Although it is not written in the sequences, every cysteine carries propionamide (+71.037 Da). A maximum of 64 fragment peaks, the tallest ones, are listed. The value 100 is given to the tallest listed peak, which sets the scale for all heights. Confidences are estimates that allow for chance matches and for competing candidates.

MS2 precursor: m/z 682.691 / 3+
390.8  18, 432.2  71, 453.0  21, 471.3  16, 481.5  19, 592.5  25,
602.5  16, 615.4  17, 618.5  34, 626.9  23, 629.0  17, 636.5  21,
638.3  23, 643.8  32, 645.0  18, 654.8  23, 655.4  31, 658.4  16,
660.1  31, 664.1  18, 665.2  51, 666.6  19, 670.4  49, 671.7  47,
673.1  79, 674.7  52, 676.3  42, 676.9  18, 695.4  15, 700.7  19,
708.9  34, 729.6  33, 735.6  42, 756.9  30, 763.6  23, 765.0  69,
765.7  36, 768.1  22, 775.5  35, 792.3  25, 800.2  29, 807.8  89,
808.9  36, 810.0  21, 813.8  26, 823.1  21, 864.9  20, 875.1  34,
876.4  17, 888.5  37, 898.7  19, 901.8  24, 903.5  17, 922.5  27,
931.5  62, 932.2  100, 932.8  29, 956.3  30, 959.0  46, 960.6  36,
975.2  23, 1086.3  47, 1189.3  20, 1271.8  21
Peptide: ALSMDADRIIGKVEDSGIR, very strong
Theoretical neutral mass: 2045.0575 Da | Explained intensity: 28% | Bond coverage: 10 of 18 | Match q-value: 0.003 | Protein match: NADH-quinone oxidoreductase subunit NuoF (CPZ25_002045, A0A4P9C6C5) | Position in protein: 144-162 | Protein's organism: Eubacterium maltosivorans | Observed mass: 2045.051 Da | Residues whose order the peaks leave open: A1-L2, M4-D5, R8-I10, E14-D15, S16-R19
Annotation: y4 (432.2); y16+++ (592.5); b12++ (636.5); y12++ (671.7); y6 (676.3); y13++ (729.6); y14++ (765.0); y7 (775.5); b15++ (807.8); y8 (903.5); y17++ (931.5); y9 (960.6); b12 (1271.8)

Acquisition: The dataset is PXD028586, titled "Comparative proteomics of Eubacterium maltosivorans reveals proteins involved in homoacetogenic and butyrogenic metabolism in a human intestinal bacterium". The sample was prepared from Eubacterium maltosivorans. Cells harvested at late exponential phase; in-stage-tip preparation with DTT reduction, acrylamide alkylation, on-tip trypsin digestion on C18 membranes; nanoLC-MS/MS on an LTQ-Orbitrap XL. Recorded for this sample: material: cells; time: late exponential phase. Digestion enzyme: trypsin. Method used for fragmentation: CID. Low-resolution MS/MS; allow 0.5 m/z on fragment masses.